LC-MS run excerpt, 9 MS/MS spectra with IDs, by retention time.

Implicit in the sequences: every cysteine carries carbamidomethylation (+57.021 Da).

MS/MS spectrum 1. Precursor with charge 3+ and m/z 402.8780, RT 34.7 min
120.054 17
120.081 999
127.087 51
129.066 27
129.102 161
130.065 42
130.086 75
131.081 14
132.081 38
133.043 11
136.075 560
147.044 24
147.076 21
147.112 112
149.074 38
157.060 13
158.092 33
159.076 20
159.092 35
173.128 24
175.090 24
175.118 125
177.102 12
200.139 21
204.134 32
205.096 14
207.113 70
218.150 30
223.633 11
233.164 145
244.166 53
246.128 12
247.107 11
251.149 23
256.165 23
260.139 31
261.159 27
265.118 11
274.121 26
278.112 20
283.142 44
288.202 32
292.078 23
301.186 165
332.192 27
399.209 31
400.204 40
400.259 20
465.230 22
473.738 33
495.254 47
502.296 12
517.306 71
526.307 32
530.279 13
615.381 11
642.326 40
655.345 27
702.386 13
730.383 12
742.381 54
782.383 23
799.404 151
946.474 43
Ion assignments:
147.112  y1
218.150  y2
332.192  y4
946.474  y9
473.738  y9^2+
530.279  y10^2+
261.159  b2
526.307  b4
655.345  b5
495.254  b9^2+
129.102  y1-H2O
130.086  y1-NH3
200.139  y2-H2O
465.230  y9-NH3^2+
233.164  a2
129.066  internal-GA
278.112  internal-YGG
120.081  imm(F)
136.075  imm(Y)
Proposed sequence: FLKHQ[Deamidated]YGGGAK (95%)
Molecular formula: C56H83N15O15
Monoisotopic mass: 1205.6193 Da
Share of listed intensity explained: 60%
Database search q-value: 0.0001
Protein match: Mitochondrial pyruvate carrier (Gm4984, A0ABJ3HKL2)
Observed mass: 1205.612 Da

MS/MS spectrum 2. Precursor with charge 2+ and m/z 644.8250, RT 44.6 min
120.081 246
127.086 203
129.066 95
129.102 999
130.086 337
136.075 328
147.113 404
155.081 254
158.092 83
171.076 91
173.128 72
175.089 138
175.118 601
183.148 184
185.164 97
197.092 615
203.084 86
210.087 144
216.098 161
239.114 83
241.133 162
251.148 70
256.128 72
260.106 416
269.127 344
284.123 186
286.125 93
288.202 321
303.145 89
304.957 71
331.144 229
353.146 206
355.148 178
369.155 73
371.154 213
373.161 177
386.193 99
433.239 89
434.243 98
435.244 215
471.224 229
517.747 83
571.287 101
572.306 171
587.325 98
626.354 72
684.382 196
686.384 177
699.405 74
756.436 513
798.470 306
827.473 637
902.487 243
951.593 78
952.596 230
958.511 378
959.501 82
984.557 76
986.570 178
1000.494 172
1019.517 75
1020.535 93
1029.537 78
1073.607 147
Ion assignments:
175.118  y1
288.202  y2
756.436  y7
827.473  y8
958.511  y9
1029.537  y10
129.066  b2
260.106  b3
331.144  b4
158.092  y1-NH3
Proposed sequence: AGMAMAGQSPVLR (99%)
Molecular formula: C53H93N17O16S2
Monoisotopic mass: 1287.6428 Da
Share of listed intensity explained: 26%
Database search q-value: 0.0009
Protein match: Polypyrimidine tract-binding protein 1 (Ptbp1, P17225)
Observed mass: 1287.635 Da

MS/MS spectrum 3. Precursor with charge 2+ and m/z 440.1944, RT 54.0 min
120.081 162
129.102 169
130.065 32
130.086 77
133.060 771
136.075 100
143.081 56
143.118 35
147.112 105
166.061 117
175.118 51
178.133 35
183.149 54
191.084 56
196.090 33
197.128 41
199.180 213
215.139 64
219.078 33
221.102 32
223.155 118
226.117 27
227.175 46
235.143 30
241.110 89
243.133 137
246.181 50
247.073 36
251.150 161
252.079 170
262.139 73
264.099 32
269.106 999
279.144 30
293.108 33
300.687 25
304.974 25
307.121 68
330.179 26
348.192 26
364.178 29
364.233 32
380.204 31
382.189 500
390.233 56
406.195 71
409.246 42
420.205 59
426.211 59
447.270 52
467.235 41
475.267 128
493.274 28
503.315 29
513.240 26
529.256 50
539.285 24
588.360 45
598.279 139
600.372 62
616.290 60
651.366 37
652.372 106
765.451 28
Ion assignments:
133.060  y1
264.099  y2
269.106  b2
382.189  b3
529.256  b4
616.290  b5
247.073  y2-NH3
364.178  b3-H2O
598.279  b5-H2O
241.110  a2
191.084  internal-SM-CO
219.078  internal-SM
223.155  internal-HI-CO
251.150  internal-HI
330.179  internal-IFS-H2O
348.192  internal-IFS
120.081  imm(F)
Proposed sequence: MHIFSMN (95%)
Molecular formula: C38H58N10O10S2
Monoisotopic mass: 878.3779 Da
Share of listed intensity explained: 53%
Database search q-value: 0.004
Protein match: SUMO-activating enzyme subunit 2 (Uba2, Q9Z1F9)
Observed mass: 878.374 Da

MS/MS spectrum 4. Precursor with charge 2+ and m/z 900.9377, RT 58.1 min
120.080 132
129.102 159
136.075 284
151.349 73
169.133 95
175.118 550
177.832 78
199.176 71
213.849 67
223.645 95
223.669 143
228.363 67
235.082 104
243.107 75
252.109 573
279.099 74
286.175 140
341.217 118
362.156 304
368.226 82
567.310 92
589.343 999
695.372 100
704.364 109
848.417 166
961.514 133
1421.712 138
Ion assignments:
175.118  y1
589.343  y5
704.364  y6
848.417  y8
961.514  y9
1421.712  y13
252.109  b2
368.226  y3-NH3
235.082  b2-NH3
362.156  b3-H2O
243.107  internal-NQ
120.080  imm(F)
Proposed sequence: HNQGFQQLGSN[Deamidated]GFPLR (90%)
Molecular formula: C79H117N25O24
Monoisotopic mass: 1799.8703 Da
Share of listed intensity explained: 67%
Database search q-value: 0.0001
Protein match: Meiosis-specific coiled-coil domain-containing protein MEIOC (Meioc, A2AG06)
Observed mass: 1799.861 Da

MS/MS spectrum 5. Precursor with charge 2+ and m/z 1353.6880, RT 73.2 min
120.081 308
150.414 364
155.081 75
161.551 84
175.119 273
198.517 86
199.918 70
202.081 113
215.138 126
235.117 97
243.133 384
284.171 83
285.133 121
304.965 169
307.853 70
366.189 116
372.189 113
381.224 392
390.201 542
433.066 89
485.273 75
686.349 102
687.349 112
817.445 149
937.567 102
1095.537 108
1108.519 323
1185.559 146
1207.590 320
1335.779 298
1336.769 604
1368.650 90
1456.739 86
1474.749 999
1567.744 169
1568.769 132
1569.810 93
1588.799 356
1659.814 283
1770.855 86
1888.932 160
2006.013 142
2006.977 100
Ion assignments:
284.171  y2
381.224  y3
1108.519  y9
1207.590  y10
1474.749  y13
1588.799  y14
1659.814  y15
1888.932  y17
243.133  b2
390.201  b3
817.445  b7
1456.739  y13-H2O
1770.855  y16-NH3
372.189  b3-H2O
485.273  b4-H2O
686.349  b6-H2O
215.138  a2
155.081  internal-PG
202.081  internal-SN
235.117  internal-HP
120.081  imm(F)
687.349  b6-H2O isotope
Proposed sequence: EIFISNITQANPGIVTCLESHPHK picked at isotope +1 (90%)
Molecular formula: C119H189N33O37S
Monoisotopic mass: 2704.3643 Da
Share of listed intensity explained: 61%
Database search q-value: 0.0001
Protein match: Ubiquitin-like modifier-activating enzyme 6 (Uba6, Q8C7R4)
Observed mass: 2705.361 Da (M+1 peak)

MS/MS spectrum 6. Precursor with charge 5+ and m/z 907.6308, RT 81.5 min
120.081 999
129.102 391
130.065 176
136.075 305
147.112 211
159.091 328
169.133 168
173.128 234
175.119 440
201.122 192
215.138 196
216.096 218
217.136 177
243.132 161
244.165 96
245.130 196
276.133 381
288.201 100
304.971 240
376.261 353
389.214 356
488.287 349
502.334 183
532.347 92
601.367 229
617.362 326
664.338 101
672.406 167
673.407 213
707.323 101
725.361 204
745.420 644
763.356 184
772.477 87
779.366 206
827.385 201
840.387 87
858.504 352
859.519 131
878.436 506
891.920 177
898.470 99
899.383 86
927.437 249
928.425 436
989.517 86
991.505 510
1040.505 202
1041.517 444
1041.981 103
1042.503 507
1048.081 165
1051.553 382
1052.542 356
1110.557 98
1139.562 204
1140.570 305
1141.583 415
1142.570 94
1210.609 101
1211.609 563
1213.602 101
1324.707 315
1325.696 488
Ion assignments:
175.119  y1
288.201  y2
502.334  y4
617.362  y5
745.420  y6
858.504  y7
1040.505  y27^3+
763.356  b13^2+
827.385  b14^2+
1041.981  b17^2+
1142.570  y21-H2O^2+
120.081  imm(F)
159.091  imm(W)
Proposed sequence: RPTAESCLSHSWLQQWDFGSLFHPEETSGSSQIQDLTLR picked at isotope +3 (85%)
Molecular formula: C198H296N56O65S
Monoisotopic mass: 4530.1299 Da
Share of listed intensity explained: 25%
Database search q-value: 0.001
Protein match: Serine/threonine-protein kinase 17B (Stk17b, Q8BG48)
Observed mass: 4533.118 Da (M+3 peak)

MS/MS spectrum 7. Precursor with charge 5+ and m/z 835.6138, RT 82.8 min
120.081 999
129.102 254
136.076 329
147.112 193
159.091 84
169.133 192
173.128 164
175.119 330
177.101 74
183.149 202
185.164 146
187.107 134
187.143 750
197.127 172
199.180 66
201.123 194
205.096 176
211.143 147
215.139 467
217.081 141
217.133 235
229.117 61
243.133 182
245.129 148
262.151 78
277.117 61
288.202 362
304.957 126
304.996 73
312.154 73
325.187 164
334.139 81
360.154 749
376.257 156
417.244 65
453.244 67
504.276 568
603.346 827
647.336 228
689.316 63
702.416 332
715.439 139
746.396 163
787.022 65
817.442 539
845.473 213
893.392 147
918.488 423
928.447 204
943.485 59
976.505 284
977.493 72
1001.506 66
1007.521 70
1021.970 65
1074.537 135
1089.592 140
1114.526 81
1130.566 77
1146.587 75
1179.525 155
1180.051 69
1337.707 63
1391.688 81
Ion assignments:
175.119  y1
288.202  y2
417.244  y3
504.276  y4
603.346  y5
702.416  y6
817.442  y7
918.488  y8
1146.587  y10
647.336  y11^2+
215.139  b2
197.127  b2-H2O
187.143  a2
183.149  internal-LP-CO
187.107  internal-VS
201.123  internal-DL-CO
211.143  internal-LP
217.081  internal-TD
217.133  internal-PF-CO
229.117  internal-DL
243.133  internal-EL
245.129  internal-PF
325.187  internal-PVQ
360.154  internal-PFD
453.244  internal-PVQQ
689.316  internal-PFDLTD
120.081  imm(F)
136.076  imm(Y)
159.091  imm(W)
Proposed sequence: TLPVQQKPDCRPYWEKDDPSMPLPFDLTDVVSELR picked at isotope +2 (90%)
Molecular formula: C186H287N47O58S2
Monoisotopic mass: 4171.0395 Da
Share of listed intensity explained: 68%
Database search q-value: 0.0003
Protein match: Alpha-ketoglutarate-dependent dioxygenase FTO (Fto, Q8BGW1)
Observed mass: 4173.033 Da (M+2 peak)

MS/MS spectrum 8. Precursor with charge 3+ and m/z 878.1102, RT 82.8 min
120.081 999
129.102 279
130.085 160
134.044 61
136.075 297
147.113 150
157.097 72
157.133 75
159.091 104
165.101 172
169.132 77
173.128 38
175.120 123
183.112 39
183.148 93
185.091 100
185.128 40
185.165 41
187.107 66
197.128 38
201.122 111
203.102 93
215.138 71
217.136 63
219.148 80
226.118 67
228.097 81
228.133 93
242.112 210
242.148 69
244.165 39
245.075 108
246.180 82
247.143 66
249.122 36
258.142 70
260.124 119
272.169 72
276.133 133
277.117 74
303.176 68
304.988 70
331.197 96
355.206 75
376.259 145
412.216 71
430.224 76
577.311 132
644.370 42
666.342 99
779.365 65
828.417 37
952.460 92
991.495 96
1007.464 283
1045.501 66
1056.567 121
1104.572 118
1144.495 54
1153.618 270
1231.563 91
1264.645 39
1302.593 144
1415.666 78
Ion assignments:
147.113  y1
246.180  y2
666.342  y6
1007.464  y9
1231.563  y11
1302.593  y12
1415.666  y13
203.102  b2
260.124  b3
430.224  b5
129.102  y1-H2O
130.085  y1-NH3
185.091  b2-H2O
242.112  b3-H2O
412.216  b5-H2O
228.133  internal-GVA
258.142  internal-TGV
120.081  imm(F)
159.091  imm(W)
Proposed sequence: TTGVAISVLSTWLASHPEDFGSEVK picked at isotope +1 (90%)
Molecular formula: C118H183N29O39
Monoisotopic mass: 2630.3228 Da
Share of listed intensity explained: 46%
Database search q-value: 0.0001
Protein match: Ral guanine nucleotide dissociation stimulator-like 2 (Rgl2, Q61193)
Observed mass: 2631.309 Da (M+1 peak)

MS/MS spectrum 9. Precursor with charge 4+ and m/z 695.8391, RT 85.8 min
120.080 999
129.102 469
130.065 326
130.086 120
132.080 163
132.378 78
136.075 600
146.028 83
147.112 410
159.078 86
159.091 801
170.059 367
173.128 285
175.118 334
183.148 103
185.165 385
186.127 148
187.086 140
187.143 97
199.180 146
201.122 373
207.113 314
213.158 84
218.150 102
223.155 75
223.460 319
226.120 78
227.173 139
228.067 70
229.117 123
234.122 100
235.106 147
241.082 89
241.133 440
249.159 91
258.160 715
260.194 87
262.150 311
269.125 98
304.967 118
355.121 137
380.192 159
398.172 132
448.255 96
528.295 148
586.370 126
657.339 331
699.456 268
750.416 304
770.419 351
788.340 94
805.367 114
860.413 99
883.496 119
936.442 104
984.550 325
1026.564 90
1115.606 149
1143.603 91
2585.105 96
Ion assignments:
147.112  y1
528.295  y4
657.339  y5
770.419  y6
883.496  y7
984.550  y8
1115.606  y9
129.102  y1-H2O
130.086  y1-NH3
258.160  a2
380.192  internal-LEH
120.080  imm(F)
136.075  imm(Y)
159.091  imm(W)
Proposed sequence: WVEENFPDNKEYLMTLLEHLMK picked at isotope +1 (90%)
Molecular formula: C127H191N29O37S2
Monoisotopic mass: 2778.3397 Da
Share of listed intensity explained: 43%
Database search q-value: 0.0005
Protein match: Mitotic checkpoint serine/threonine-protein kinase BUB1 (Bub1, O08901)
Observed mass: 2779.327 Da (M+1 peak)

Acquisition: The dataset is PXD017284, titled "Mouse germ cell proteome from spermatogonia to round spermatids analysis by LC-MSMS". The sample derives from Mus musculus. Experimental condition: material: male germ cells; fraction: fraction 4. Proteolytic enzyme: trypsin. Note that the data were acquired on Q Exactive HF with HCD fragmentation.